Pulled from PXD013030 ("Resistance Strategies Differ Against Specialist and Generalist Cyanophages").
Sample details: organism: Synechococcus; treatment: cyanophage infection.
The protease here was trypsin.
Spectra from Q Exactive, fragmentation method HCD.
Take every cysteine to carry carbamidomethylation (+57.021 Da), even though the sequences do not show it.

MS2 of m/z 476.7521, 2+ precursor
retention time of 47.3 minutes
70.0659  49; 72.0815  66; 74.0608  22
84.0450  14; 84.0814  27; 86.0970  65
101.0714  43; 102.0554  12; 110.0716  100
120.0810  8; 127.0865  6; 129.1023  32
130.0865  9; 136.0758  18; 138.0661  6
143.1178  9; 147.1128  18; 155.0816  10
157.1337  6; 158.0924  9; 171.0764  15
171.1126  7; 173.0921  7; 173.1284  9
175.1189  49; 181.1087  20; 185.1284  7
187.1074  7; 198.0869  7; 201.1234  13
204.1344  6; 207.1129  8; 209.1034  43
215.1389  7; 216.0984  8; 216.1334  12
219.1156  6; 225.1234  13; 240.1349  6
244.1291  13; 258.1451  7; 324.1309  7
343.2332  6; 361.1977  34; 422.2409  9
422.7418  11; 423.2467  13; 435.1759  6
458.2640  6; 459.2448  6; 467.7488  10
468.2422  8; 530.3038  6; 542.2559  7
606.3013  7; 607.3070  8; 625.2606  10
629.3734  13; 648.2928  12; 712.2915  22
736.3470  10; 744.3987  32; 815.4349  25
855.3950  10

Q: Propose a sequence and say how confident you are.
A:
1. HADVNLQR (99%)

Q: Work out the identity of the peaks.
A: 175.12 (y1), 530.30 (y4), 629.37 (y5), 744.40 (y6), 815.43 (y7), 209.10 (b2), 324.13 (b3), 158.09 (y1-NH3), 181.11 (a2), 467.75 (parent-H2O²⁺), 468.24 (parent-NH3²⁺), 72.08 (imm V), 84.05 (imm Q-NH3), 86.10 (imm L/I), 101.07 (imm Q), 110.07 (imm H)

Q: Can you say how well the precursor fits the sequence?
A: With a calculated m/z of 476.7516, the error comes to +1.1 ppm.